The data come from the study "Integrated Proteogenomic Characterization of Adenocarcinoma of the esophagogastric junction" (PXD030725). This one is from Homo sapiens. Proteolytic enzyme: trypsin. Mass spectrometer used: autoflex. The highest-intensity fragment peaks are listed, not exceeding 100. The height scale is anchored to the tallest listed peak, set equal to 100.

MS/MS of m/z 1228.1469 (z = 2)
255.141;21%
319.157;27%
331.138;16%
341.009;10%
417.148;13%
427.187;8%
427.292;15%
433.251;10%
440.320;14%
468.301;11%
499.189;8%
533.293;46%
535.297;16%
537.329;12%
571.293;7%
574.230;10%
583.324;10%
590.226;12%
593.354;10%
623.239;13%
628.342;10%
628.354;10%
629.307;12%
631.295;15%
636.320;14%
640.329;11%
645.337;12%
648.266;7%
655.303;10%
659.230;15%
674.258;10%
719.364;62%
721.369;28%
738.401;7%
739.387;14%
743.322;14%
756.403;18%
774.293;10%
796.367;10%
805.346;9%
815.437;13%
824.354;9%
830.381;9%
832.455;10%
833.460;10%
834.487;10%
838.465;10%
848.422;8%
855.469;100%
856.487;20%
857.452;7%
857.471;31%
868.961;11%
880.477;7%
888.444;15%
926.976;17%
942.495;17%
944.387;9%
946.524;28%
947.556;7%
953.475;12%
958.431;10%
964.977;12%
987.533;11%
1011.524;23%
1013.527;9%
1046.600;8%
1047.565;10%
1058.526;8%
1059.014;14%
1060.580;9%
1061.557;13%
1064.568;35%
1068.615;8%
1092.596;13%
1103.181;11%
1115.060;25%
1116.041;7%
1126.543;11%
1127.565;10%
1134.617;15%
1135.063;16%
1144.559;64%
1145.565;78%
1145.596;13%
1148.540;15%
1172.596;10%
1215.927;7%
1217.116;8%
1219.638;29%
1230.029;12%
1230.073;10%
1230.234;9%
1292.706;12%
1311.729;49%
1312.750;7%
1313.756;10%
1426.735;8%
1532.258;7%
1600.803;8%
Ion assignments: none made
Sequence: unassigned